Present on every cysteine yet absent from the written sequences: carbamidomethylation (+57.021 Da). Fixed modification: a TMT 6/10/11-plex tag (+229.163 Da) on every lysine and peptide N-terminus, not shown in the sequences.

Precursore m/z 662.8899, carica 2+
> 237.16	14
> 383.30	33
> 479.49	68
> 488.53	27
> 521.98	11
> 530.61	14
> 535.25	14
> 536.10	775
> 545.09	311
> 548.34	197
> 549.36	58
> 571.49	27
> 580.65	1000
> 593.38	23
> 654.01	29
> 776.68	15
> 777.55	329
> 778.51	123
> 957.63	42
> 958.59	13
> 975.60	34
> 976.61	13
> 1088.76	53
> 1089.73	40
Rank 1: TVYALPTIAF (90%)
Modifications: only the fixed ones
Elemental formula: C62[13C]4H102N11[15N]O16
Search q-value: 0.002
Protein: Sodium-coupled neutral amino acid symporter 1 (SLC38A1, Q9H2H9)
Location: 275-284
Taxon: Homo sapiens
Residues the ladder does not order: T1-Y3, A4-L5, P6-T7, A9-F10
Peak assignments:
mz,ion
237.16,y(2)
548.34,y(5)
593.38,b(3)
777.55,b(5)
975.60,b(7)
1088.76,b(8)
957.63,b(7)-H2O
654.01,prec-H2O^2
549.36,y(5) iso1
778.51,b(5) iso1
1089.73,b(8) iso1

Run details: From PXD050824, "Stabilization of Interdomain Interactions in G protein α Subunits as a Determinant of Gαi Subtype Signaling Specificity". The material is from Homo sapiens. The proteins had been digested by trypsin. The peptide ions were fragmented by CID; the mass spectrometer was Orbitrap Fusion. The fragment scans are low resolution (about ±0.5 m/z).